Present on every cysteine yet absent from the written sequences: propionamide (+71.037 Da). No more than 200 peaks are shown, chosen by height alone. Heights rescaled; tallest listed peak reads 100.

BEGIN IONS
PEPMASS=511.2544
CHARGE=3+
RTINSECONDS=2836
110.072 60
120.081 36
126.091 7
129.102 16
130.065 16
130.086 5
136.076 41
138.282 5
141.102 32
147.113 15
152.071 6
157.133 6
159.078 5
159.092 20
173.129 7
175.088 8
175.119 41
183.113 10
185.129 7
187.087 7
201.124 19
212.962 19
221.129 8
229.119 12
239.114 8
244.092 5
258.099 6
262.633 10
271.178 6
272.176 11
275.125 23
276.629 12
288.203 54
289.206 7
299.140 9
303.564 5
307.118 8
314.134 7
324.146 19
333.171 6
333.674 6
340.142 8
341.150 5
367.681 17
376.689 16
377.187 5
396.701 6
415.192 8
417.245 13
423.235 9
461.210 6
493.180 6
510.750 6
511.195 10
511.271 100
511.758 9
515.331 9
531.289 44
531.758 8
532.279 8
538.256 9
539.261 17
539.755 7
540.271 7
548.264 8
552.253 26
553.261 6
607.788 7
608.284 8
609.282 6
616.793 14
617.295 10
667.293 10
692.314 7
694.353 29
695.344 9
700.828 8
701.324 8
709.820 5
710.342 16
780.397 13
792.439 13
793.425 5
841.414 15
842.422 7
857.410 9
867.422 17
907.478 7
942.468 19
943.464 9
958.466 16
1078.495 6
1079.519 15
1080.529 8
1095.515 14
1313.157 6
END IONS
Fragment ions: 110.07 imm(H) | 120.08 imm(F) | 175.12 y1+ | 276.63 b4++ | 333.17 b5++ | 367.68 b6-H2O++ | 376.69 b6++ | 377.19 b6++ isotope | 415.19 b3+ | 423.24 y3+ | 538.26 y4+ | 552.25 b4+ | 553.26 b4+ isotope | 667.29 y5+ | 780.40 y6+ | 867.42 y7+
Putative peptide: REEHLSIEDFTR [99%]
Modifications: none
Chemical formula: C65H102N20O23
Calculated mass: 1530.7427 Da
Error: -0.8 ppm
Cleavages seen: 8 of 11
From protein: Villin-1 (VIL1, Q3SZP7)
Species: Bos taurus
Observed mass: 1530.741 Da

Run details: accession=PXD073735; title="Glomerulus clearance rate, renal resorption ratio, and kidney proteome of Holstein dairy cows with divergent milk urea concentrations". Biological source: Bos taurus. Recorded for this sample: strain: German Holstein; material: kidney cortex and medulla; medium: total mixed ration, 15% crude protein. Protein cleavage by trypsin. What were the spectra measured on? Q Exactive HF.